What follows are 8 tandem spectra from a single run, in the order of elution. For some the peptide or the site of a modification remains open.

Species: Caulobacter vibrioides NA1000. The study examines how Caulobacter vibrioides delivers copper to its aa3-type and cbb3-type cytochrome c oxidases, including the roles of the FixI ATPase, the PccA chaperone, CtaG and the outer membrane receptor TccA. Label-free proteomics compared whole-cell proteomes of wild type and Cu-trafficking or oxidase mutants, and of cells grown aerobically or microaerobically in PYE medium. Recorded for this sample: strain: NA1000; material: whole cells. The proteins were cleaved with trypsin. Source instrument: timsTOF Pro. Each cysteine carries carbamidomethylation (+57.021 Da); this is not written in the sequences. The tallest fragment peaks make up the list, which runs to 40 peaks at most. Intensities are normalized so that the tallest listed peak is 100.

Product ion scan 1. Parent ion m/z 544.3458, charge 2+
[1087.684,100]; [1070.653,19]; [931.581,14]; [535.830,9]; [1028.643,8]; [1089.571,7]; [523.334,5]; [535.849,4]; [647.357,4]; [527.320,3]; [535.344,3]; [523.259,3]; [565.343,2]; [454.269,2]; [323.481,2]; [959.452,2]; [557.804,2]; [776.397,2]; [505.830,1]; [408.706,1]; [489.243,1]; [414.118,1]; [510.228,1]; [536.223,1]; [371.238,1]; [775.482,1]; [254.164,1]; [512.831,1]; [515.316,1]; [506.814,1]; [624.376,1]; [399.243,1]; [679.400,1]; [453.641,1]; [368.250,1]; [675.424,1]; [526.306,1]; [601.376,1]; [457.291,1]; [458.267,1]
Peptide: RPLPPRPVR (0.90)
Modified residues: none
Protein's organism: Caulobacter vibrioides
Residues whose order the peaks leave open: L3-R6, P7-V8
Explained peaks: 371.238 is y3; 931.581 is y8; 254.164 is b2; 457.291 is b8 2+; 399.243 is b7-NH3 2+; 535.344 is precursor-H2O 2+; 535.830 is precursor-NH3 2+; 1087.684 is precursor; 535.849 is precursor-H2O 2+ isotope

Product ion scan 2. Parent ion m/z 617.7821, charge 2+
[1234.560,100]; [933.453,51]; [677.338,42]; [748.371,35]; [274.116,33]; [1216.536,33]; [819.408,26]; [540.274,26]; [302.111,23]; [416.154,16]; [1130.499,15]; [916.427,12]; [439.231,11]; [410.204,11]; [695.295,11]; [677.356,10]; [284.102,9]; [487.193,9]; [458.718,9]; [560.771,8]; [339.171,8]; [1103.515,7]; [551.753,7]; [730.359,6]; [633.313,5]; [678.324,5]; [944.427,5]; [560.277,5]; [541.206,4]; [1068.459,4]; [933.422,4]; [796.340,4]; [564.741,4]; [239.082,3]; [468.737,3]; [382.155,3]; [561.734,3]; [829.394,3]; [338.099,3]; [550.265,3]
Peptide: DWNAAHTTYR (0.99)
Modified residues: none
Protein's organism: Caulobacter vibrioides
Residues whose order the peaks leave open: T8-R10
Explained peaks: 439.231 is y3; 540.274 is y4; 677.338 is y5; 339.171 is y5 2+; 748.371 is y6; 819.408 is y7; 410.204 is y7 2+; 933.453 is y8; 560.277 is y9 2+; 302.111 is b2; 416.154 is b3; 487.193 is b4; 695.295 is b6; 796.340 is b7; 730.359 is y6-H2O; 916.427 is y8-NH3; 458.718 is y8-NH3 2+; 551.753 is y9-NH3 2+; 284.102 is b2-H2O; 541.206 is b5-NH3; 274.116 is a2; 1234.560 is precursor

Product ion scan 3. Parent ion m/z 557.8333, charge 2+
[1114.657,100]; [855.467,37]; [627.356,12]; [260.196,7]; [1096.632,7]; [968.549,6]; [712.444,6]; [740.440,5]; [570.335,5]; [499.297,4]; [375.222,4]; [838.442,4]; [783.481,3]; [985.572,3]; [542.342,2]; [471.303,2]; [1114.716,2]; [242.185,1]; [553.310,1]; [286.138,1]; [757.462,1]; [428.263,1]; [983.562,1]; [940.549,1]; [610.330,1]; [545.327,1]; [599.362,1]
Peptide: RLASAAGLDLK (0.99)
Modified residues: none
Protein's organism: Caulobacter vibrioides
Residues whose order the peaks leave open: R1-S4
Explained peaks: 260.196 is y2; 375.222 is y3; 545.327 is y5; 428.263 is b4; 499.297 is b5; 570.335 is b6; 627.356 is b7; 740.440 is b8; 855.467 is b9; 968.549 is b10; 242.185 is y2-H2O; 940.549 is y10-H2O; 553.310 is b6-NH3; 610.330 is b7-NH3; 838.442 is b9-NH3; 471.303 is a5; 542.342 is a6; 599.362 is a7; 712.444 is a8; 1114.657 is precursor; 286.138 is int GLD

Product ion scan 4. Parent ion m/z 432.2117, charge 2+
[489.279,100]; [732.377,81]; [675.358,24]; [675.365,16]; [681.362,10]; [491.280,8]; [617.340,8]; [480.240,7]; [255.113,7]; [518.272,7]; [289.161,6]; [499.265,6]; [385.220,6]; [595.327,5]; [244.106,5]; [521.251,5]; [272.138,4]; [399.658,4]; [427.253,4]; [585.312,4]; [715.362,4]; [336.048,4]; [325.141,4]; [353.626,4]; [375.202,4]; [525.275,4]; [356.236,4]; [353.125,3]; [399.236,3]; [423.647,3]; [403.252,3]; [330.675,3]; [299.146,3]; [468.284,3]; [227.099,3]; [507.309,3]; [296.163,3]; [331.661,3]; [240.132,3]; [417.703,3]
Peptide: MGWSINR (0.99)
Modified residues: none
Protein's organism: Caulobacter vibrioides
Residues whose order the peaks leave open: S4-I5, N6-R7
Explained peaks: 289.161 is y2; 489.279 is y4; 675.358 is y5; 732.377 is y6; 272.138 is y2-NH3; 385.220 is y3-NH3; 715.362 is y6-NH3; 244.106 is int GW

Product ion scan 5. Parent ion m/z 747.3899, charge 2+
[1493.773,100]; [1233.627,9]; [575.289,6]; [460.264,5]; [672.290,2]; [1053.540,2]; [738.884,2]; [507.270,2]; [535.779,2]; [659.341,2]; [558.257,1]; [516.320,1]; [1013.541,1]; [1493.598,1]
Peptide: FIYGPLLDDRER (0.90)
Modified residues: none
Protein's organism: Caulobacter vibrioides
Residues whose order the peaks leave open: F1-I2, P5-D8, R10-R12
Explained peaks: 460.264 is y3; 575.289 is y4; 1013.541 is y8; 507.270 is y8 2+; 535.779 is y9 2+; 1233.627 is y10; 558.257 is y4-NH3; 1053.540 is y9-NH3; 738.884 is precursor-NH3 2+; 1493.773 is precursor

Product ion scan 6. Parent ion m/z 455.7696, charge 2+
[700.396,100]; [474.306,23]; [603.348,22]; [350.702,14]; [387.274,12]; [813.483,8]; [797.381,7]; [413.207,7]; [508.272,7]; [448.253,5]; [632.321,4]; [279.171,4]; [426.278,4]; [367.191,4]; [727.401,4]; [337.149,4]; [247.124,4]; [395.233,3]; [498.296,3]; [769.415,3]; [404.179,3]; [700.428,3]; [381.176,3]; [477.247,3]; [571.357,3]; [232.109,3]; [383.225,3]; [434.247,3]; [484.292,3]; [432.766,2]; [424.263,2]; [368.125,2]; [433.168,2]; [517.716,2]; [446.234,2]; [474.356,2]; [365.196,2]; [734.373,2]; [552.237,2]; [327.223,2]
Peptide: LPPIDLSR (0.55); alternatively anything else (0.45)
Explained peaks: 603.348 is y5; 700.396 is y6; 350.702 is y6 2+

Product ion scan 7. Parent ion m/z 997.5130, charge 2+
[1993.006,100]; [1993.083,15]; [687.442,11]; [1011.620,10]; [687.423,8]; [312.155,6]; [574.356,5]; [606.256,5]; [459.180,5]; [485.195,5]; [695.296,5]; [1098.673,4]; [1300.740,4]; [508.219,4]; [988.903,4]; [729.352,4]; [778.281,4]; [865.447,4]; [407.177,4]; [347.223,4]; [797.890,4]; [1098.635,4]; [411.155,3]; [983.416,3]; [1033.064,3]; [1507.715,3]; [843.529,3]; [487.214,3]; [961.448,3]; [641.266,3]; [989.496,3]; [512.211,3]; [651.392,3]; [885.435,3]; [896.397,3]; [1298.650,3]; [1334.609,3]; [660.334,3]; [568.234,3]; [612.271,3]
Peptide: GGSSSTFASNSPAGVINLISK (0.90)
Modified residues: none
Protein's organism: Caulobacter vibrioides
Residues whose order the peaks leave open: G1-A8, S9-N10, P12-A13, G14-V15, N17-L18, I19-K21
Explained peaks: 347.223 is y3; 574.356 is y5; 687.442 is y6; 843.529 is y8; 1011.620 is y10; 1098.635 is y11; 695.296 is b8; 983.416 is b11; 459.180 is b6-H2O; 606.256 is b7-H2O

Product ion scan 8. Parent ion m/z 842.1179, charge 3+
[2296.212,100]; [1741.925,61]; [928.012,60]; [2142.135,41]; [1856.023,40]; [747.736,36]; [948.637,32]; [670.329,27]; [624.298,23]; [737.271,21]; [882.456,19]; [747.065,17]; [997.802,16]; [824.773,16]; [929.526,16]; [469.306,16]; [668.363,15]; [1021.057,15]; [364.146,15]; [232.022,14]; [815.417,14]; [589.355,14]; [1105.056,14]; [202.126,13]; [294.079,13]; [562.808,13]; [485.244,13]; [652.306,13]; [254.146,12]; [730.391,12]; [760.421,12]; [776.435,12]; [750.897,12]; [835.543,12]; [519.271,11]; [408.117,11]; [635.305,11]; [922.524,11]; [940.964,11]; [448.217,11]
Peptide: DLGPTWILETGLHTGHLSAAGHLK (0.60); alternatively anything else (0.40)
Explained peaks: 1741.925 is y17; 928.012 is y18 2+; 1021.057 is y19 2+; 2142.135 is y20; 747.065 is y21 3+; 2296.212 is y22; 670.329 is b6; 652.306 is b6-H2O